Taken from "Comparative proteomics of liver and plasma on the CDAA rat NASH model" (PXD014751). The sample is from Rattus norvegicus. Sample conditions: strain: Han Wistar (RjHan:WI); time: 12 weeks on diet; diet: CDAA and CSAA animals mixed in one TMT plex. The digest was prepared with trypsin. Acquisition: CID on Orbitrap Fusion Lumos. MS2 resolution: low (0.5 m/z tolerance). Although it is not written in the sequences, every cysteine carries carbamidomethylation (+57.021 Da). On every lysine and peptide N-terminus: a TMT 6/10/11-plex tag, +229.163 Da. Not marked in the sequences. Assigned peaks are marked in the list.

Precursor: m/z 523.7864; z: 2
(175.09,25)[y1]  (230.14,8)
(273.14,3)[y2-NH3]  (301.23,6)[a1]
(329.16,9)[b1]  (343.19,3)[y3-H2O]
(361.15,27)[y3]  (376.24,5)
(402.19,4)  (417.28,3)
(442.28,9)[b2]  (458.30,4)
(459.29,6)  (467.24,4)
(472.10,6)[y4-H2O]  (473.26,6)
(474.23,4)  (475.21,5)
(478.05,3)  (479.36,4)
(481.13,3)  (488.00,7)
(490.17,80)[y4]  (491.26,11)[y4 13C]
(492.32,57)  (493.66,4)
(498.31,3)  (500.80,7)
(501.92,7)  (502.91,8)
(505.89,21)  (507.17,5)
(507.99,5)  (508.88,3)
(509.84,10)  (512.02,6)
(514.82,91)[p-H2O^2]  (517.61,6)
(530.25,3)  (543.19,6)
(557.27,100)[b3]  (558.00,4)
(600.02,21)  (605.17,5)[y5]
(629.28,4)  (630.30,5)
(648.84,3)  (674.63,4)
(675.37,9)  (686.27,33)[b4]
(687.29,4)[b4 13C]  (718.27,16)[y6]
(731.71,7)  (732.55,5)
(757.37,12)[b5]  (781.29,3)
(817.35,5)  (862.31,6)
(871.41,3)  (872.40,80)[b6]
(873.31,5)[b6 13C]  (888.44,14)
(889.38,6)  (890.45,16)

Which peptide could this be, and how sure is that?
VLDEADR
Probability correct: 0.98
Other candidates: none

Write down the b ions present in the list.
b1, b2, b3, b4, b5 and b6.

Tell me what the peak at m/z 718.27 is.
m/z 718.27: y6, the last 6 residues (LDEADR), charge 1+.

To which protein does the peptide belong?
Probable ATP-dependent RNA helicase DDX46 (Ddx46, Q62780), residues 527 to 533 (not unique: other genes encoding it, 15).